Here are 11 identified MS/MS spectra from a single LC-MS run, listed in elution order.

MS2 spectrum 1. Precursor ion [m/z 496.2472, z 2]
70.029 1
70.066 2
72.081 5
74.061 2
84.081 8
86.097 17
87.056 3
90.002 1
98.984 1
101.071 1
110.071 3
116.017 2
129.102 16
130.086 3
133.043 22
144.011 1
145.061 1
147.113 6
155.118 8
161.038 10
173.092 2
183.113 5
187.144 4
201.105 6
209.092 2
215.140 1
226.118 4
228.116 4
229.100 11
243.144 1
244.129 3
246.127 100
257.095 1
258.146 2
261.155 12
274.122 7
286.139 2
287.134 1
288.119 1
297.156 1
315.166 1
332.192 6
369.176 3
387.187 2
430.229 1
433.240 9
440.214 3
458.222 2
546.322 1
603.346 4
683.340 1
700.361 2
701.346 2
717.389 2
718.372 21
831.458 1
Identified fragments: 147.113 = y1 +K, 261.155 = y2 +N, 332.192 = y3 +A, 433.240 = y4 +T, 546.322 = y5 +I, 603.346 = y6 +G, 718.372 = y7 +N(deam), 831.458 = y8 +I, 274.122 = b2 +C(cam)I, 129.102 = y1-H2O, 130.086 = y1-NH3, 243.144 = y2-H2O, 244.129 = y2-NH3, 315.166 = y3-NH3, 700.361 = y7-H2O, 701.346 = y7-NH3, 133.043 = a1, 246.127 = a2, 173.092 = internal TA, 187.144 = internal IT-CO, 215.140 = internal IT, 286.139 = internal IN(deam)G, 287.134 = internal TAN, 387.187 = internal N(deam)GIT, 74.061 = imm(T), 84.081 = imm(K-NH3), 86.097 = imm(L/I), 87.056 = imm(N)
Assignment: C(cam)IN(deam)GITANK
Reliability: secure, 99%
Mass error: -0.6 ppm | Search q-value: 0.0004 | Organism: Escherichia coli | Order not fixed by the main ion series: none

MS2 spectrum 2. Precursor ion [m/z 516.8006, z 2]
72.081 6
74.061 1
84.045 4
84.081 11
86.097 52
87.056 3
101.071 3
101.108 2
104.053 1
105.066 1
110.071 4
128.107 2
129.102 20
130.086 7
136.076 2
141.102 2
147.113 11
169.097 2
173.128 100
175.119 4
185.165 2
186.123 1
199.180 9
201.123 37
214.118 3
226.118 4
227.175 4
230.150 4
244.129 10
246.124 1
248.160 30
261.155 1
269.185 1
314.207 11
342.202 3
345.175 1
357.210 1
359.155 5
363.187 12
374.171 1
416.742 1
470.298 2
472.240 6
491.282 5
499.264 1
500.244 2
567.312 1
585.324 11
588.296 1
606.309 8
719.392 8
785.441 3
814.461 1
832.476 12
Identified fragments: 147.113 = y1 +K, 248.160 = y2 +T, 363.187 = y3 +N(deam), 491.282 = y4 +K, 606.309 = y5 +D, 719.392 = y6 +I, 832.476 = y7 +L, 416.742 = y7^2, 201.123 = b2 +SI, 314.207 = b3 +L, 785.441 = b7, 129.102 = y1-H2O, 130.086 = y1-NH3, 230.150 = y2-H2O, 345.175 = y3-H2O, 588.296 = y5-H2O, 814.461 = y7-H2O, 173.128 = a2, 199.180 = internal IL-CO, 227.175 = internal IL, 244.129 = internal DK, 342.202 = internal LID, 357.210 = internal IDK, 359.155 = internal DKN(deam), 470.298 = internal LIDK, 472.240 = internal IDKN(deam), 74.061 = imm(T), 84.081 = imm(K-NH3), 86.097 = imm(L/I), 101.108 = imm(K)
Assignment: SILIDKN(deam)TK
Reliability: secure, 99%
Mass error: +0.4 ppm | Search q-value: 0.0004 | Organism: Escherichia coli | Order not fixed by the main ion series: S1-I2

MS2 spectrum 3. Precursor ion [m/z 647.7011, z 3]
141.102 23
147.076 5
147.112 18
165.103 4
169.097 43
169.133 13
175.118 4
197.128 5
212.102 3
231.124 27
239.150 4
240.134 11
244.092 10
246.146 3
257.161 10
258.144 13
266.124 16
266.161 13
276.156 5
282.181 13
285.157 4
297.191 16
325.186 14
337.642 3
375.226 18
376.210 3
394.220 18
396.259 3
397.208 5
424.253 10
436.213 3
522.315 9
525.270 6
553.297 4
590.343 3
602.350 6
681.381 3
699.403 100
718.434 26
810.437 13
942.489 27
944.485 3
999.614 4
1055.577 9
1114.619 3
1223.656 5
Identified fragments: 147.112 = y1 +K, 276.156 = y2 +E, 375.226 = y3 +V, 602.350 = y6 +GGI, 699.403 = y7 +P, 942.489 = y9 +N(deam)Q, 1055.577 = y10 +L, 1223.656 = y12 +PA, 266.161 = b2 +KH, 394.220 = b3 +Q, 522.315 = b4 +K, 718.434 = b6 +PV, 999.614 = b9 +PAL, 258.144 = y2-H2O, 810.437 = y8-NH3, 376.210 = b3-H2O, 141.102 = internal PA-CO, 169.097 = internal PA, 169.133 = internal PV-CO, 197.128 = internal PV, 212.102 = internal PGG, 244.092 = internal N(deam)Q, 257.161 = internal QK, 266.124 = internal HQ, 282.181 = internal PAL, 325.186 = internal PGGI, 397.208 = internal PALN(deam), 424.253 = internal PGGIV, 525.270 = internal PALN(deam)Q, 553.297 = internal PGGIVE
Assignment: KHQKPVPALN(deam)QPGGIVEK
Reliability: secure, 98%
Mass error: -1.5 ppm | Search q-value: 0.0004 | Organism: Escherichia coli | Order not fixed by the main ion series: K1-H2, P5-V6, P7-A8, N10-Q11, G13-I15

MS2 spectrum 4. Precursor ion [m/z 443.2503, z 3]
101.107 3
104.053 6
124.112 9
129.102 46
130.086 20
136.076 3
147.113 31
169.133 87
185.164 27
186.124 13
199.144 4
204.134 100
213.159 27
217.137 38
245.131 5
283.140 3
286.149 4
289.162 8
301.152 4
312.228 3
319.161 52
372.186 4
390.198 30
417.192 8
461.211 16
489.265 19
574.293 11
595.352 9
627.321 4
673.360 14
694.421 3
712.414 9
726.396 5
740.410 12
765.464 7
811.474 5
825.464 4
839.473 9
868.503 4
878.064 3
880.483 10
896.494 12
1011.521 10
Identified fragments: 147.113 = y1 +K, 204.134 = y2 +G, 319.161 = y3 +N(deam), 390.198 = y4 +A, 489.265 = y5 +V, 245.131 = b2 +LM, 627.321 = b5 +ERP, 740.410 = b6 +I, 839.473 = b7 +V, 129.102 = y1-H2O, 130.086 = y1-NH3, 186.124 = y2-H2O, 301.152 = y3-H2O, 372.186 = y4-H2O, 217.137 = a2, 712.414 = a6, 185.164 = internal IV-CO, 199.144 = internal VV, 213.159 = internal IV, 286.149 = internal ER, 312.228 = internal IVV, 417.192 = internal MER, 101.107 = imm(K), 104.053 = imm(M)
Assignment: LMERPIVVAN(deam)GK
Reliability: secure, 99%
Mass error: -2.9 ppm | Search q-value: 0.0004 | Organism: Escherichia coli | Order not fixed by the main ion series: L1-M2, E3-P5

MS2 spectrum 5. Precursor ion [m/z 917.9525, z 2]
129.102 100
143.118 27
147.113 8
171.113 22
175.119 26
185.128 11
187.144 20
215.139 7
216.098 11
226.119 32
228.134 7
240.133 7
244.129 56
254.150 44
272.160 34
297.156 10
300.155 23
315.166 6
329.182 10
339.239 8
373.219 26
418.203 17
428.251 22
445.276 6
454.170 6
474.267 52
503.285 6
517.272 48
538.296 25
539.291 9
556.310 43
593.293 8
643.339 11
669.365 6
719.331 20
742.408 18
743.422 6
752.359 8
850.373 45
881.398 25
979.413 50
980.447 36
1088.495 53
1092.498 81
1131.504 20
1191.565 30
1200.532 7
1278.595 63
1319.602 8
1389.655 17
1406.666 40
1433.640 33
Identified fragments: 175.119 = y1 +R, 418.203 = y3 +NE, 517.272 = y4 +V, 719.331 = y6 +SD, 850.373 = y7 +M, 979.413 = y8 +E, 1092.498 = y9 +L, 1191.565 = y10 +V, 1278.595 = y11 +S, 1406.666 = y12 +Q, 185.128 = b2 +LA, 300.155 = b3 +D, 428.251 = b4 +K, 556.310 = b5 +Q, 643.339 = b6 +S, 742.408 = b7 +V, 538.296 = b5-H2O, 593.293 = b11-NH3^2, 272.160 = a3, 216.098 = internal QS, 244.129 = internal DK, 315.166 = internal ADK
Assignment: LADKQSVLEMSDVNER via the M+1 peak
Reliability: secure, 99%
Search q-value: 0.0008 | Organism: Escherichia coli | Order not fixed by the main ion series: L1-A2, S11-D12, N14-E15

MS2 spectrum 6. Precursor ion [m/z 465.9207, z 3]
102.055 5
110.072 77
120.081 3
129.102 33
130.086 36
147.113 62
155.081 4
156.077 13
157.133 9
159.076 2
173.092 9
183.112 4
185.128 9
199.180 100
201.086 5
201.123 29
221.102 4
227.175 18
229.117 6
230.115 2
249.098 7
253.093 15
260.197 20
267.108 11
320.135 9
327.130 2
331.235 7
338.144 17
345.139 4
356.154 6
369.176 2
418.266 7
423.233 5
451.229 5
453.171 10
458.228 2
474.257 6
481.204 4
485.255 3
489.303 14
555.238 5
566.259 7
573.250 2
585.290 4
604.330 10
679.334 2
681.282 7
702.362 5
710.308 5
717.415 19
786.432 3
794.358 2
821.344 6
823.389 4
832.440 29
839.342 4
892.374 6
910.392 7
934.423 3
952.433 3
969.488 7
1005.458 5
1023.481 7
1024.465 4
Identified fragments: 147.113 = y1 +K, 260.197 = y2 +I, 331.235 = y3 +A, 418.266 = y4 +S, 489.303 = y5 +A, 604.330 = y6 +D, 717.415 = y7 +L, 832.440 = y8 +N(deam), 969.488 = y9 +H, 485.255 = y9^2, 585.290 = y11^2 +AE, 227.175 = b2 +LL, 679.334 = b6, 129.102 = y1-H2O, 130.086 = y1-NH3, 201.123 = y4-NH3^2, 199.180 = a2, 157.133 = internal LA-CO, 159.076 = internal AS, 173.092 = internal AE-CO, 185.128 = internal LA, 201.086 = internal AE, 229.117 = internal N(deam)L, 230.115 = internal ASA, 249.098 = internal EH-H2O, 253.093 = internal HN(deam), 267.108 = internal EH, 320.135 = internal AEH-H2O, 338.144 = internal AEH, 345.139 = internal DASA, 451.229 = internal LAEH, 453.171 = internal AEHN(deam), 481.204 = internal HN(deam)LD, 102.055 = imm(E), 110.072 = imm(H)
Assignment: LLAEHN(deam)LDASAIK
Reliability: secure, 99%
Mass error: -0.2 ppm | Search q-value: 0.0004 | Organism: Escherichia coli | Order not fixed by the main ion series: A3-E4

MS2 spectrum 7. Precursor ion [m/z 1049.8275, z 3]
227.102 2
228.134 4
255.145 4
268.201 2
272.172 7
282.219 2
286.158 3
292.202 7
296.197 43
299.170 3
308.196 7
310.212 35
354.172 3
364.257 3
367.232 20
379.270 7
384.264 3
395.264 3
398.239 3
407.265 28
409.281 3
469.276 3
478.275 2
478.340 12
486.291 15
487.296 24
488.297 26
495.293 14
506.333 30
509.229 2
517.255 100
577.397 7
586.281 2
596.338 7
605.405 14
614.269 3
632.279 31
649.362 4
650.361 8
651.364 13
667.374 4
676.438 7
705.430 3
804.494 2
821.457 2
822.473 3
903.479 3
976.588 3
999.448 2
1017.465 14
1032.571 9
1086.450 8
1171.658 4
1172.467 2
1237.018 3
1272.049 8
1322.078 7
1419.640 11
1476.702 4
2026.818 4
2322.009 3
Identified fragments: 272.172 = y2 +PR, 517.255 = y5 +GGM, 632.279 = y6 +N(deam), 1017.465 = y9 +NRD, 509.229 = y9^2, 1086.450 = y19^2, 1272.049 = y23^2, 1419.640 = y26^2 +PVV, 310.212 = b3 +VPL, 407.265 = b4 +P, 506.333 = b5 +V, 605.405 = b6 +V, 676.438 = b7 +A, 804.494 = b8 +Q, 976.588 = b10 +TA, 255.145 = y2-NH3, 999.448 = y9-H2O, 292.202 = b3-H2O, 282.219 = a3, 379.270 = a4, 478.340 = a5, 227.102 = internal PE, 296.197 = internal PVV, 299.170 = internal VAQ, 308.196 = internal PLP, 367.232 = internal PVVA, 398.239 = internal VVAQ, 409.281 = internal LPVV, 495.293 = internal PVVAQ, 596.338 = internal PVVAQT
Assignment: VPLPVVAQTAPEQQEENNADNRDN(deam)GGMPR
Reliability: probable, 90%
Mass error: -2.6 ppm | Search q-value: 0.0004 | Organism: Escherichia coli | Order not fixed by the main ion series: V1-L3, T9-A10, P11-D20, N21-D23, G25-M27, P28-R29

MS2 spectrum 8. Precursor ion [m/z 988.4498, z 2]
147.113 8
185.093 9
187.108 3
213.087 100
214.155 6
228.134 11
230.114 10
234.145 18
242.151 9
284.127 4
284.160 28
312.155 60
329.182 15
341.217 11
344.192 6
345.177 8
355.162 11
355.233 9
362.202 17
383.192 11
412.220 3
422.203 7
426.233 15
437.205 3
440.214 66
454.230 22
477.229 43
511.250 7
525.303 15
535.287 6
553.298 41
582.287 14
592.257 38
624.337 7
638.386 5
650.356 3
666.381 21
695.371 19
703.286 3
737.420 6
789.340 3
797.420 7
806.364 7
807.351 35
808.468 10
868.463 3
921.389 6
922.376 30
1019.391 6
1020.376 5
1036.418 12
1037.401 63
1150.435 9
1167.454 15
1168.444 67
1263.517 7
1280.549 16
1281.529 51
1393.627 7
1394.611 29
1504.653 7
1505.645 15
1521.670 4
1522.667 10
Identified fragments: 147.113 = y1 +K, 234.145 = y2 +S, 362.202 = y3 +Q, 477.229 = y4 +D, 592.257 = y5 +N(deam), 807.351 = y7 +SQ, 922.376 = y8 +D, 1037.401 = y9 +N(deam), 1168.444 = y10 +M, 1281.529 = y11 +L, 1394.611 = y12 +L, 1522.667 = y13 +Q, 355.162 = b4, 454.230 = b5 +V, 582.287 = b6 +Q, 695.371 = b7 +L, 344.192 = y3-H2O, 345.177 = y3-NH3, 703.286 = y6-NH3, 789.340 = y7-H2O, 1019.391 = y9-H2O, 1020.376 = y9-NH3, 1150.435 = y10-H2O, 1263.517 = y11-H2O, 1504.653 = y13-H2O, 1505.645 = y13-NH3, 426.233 = a5, 185.093 = internal PD-CO, 213.087 = internal PD, 214.155 = internal QL-CO, 228.134 = internal VQ, 242.151 = internal QL, 312.155 = internal PDV, 341.217 = internal VQL, 355.233 = internal QLL, 383.192 = internal APDV, 440.214 = internal PDVQ, 553.298 = internal PDVQL, 666.381 = internal PDVQLL
Assignment: AAPDVQLLMN(deam)DSQN(deam)DQSK
Reliability: secure, 99%
Mass error: +0.5 ppm | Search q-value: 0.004 | Organism: Escherichia coli | Order not fixed by the main ion series: A1-D4, S12-Q13

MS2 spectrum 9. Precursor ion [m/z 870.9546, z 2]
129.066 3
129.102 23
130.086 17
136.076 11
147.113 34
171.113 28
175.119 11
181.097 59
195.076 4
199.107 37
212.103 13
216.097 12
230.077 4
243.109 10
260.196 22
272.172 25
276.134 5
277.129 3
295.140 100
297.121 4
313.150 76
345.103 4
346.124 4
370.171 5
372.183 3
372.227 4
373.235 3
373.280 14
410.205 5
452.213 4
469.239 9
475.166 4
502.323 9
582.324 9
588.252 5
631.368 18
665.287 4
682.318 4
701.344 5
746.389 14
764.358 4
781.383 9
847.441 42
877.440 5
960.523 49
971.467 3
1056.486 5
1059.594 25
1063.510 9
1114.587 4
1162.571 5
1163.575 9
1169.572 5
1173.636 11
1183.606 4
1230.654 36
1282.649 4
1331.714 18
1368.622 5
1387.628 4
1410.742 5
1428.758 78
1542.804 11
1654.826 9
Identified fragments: 147.113 = y1 +K, 260.196 = y2 +L, 373.280 = y3 +L, 502.323 = y4 +E, 631.368 = y5 +E, 746.389 = y6 +D, 847.441 = y7 +T, 960.523 = y8 +I, 1059.594 = y9 +V, 1173.636 = y10 +N, 1230.654 = y11 +G, 1331.714 = y12 +T, 1428.758 = y13 +P, 1542.804 = y14 +N, 199.107 = b2 +PT, 313.150 = b3 +N, 410.205 = b4 +P, 682.318 = b7 +TGN, 781.383 = b8 +V, 1368.622 = b13, 129.102 = y1-H2O, 130.086 = y1-NH3, 1410.742 = y13-H2O, 181.097 = b2-H2O, 295.140 = b3-H2O, 665.287 = b7-NH3, 764.358 = b8-NH3, 877.440 = b9-NH3, 171.113 = a2, 212.103 = internal NP, 216.097 = internal TN, 346.124 = internal TDE, 370.171 = internal NPTG, 469.239 = internal PTGNV, 475.166 = internal TDEE, 582.324 = internal PTGNVI
Assignment: PTNPTGNVITDEELLK
Reliability: secure, 99%
Mass error: +0.3 ppm | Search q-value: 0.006 | Organism: Escherichia coli | Order not fixed by the main ion series: P1-T2

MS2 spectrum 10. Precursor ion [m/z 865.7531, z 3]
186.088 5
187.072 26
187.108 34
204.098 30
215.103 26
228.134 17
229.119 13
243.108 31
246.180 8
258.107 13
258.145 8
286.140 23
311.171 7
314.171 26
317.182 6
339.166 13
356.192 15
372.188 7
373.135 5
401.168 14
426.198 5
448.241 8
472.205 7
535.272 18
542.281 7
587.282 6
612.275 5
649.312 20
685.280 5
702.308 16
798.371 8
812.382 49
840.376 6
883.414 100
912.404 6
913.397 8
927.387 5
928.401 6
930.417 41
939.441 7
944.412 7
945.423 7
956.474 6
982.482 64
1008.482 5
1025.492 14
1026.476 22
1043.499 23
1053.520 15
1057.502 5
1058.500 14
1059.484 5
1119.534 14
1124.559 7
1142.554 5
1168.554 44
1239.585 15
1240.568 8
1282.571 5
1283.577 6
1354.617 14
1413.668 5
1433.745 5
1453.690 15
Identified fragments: 246.180 = y2 +VK, 448.241 = y4 +SD, 535.272 = y5 +S, 649.312 = y6 +N, 812.382 = y7 +Y, 883.414 = y8 +A, 982.482 = y9 +V, 1053.520 = y10 +A, 1168.554 = y11 +N(deam), 1239.585 = y12 +A, 1354.617 = y13 +D, 1453.690 = y14 +V, 187.108 = b2 +SV, 258.145 = b3 +A, 372.188 = b4 +N, 587.282 = b6 +SQ, 702.308 = b7 +D, 930.417 = b9 +ID, 1043.499 = b10 +L, 1142.554 = b11 +V, 685.280 = b7-NH3, 798.371 = b8-NH3, 912.404 = b9-H2O, 913.397 = b9-NH3, 1025.492 = b10-H2O, 1026.476 = b10-NH3, 1124.559 = b11-H2O, 186.088 = internal AN, 187.072 = internal DA, 215.103 = internal VD, 229.119 = internal DI, 258.107 = internal AN(deam)A, 286.140 = internal VDA, 314.171 = internal VVD, 373.135 = internal DAN(deam)A, 401.168 = internal VDAN(deam), 472.205 = internal QDID
Assignment: SVANSQDIDLVVDAN(deam)AVAYNSSDVK
Reliability: secure, 99%
Mass error: +1.0 ppm | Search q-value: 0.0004 | Organism: Escherichia coli | Order not fixed by the main ion series: S1-V2, S5-Q6, I8-D9, S22-D23, V24-K25

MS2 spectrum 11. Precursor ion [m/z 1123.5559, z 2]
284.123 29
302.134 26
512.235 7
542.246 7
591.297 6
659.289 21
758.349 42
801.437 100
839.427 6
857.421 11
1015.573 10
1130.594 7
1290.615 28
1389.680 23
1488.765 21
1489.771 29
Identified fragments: 591.297 = y5, 801.437 = y7 +PL, 1015.573 = y9 +TI, 1130.594 = y10 +D, 1290.615 = y11 +C(cam), 1389.680 = y12 +V, 1488.765 = y13 +V, 302.134 = b3 +N(deam)SV, 659.289 = b6 +IDE, 758.349 = b7 +V, 857.421 = b8 +V, 284.123 = b3-H2O, 512.235 = b5-H2O, 839.427 = b8-H2O, 542.246 = internal PLSDE, 1489.771 = y13 isotope
Assignment: N(deam)SVIDEVVVC(cam)DTIPLSDEIK
Reliability: probable, 90%
Mass error: -2.8 ppm | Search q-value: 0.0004 | Organism: Escherichia coli | Order not fixed by the main ion series: N1-V3, I4-E6, T12-I13, P14-L15, S16-K20

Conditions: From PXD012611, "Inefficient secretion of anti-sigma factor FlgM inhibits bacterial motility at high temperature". The sample was prepared from Escherichia coli. Sample conditions: run type: fraction series; material: cells; pool: peptides of all growth temperatures (37°C and 42°C); extract: high pH reversed-phase peptide fraction. Proteins were subjected to digestion with trypsin. The instrument in this experiment was Q Exactive.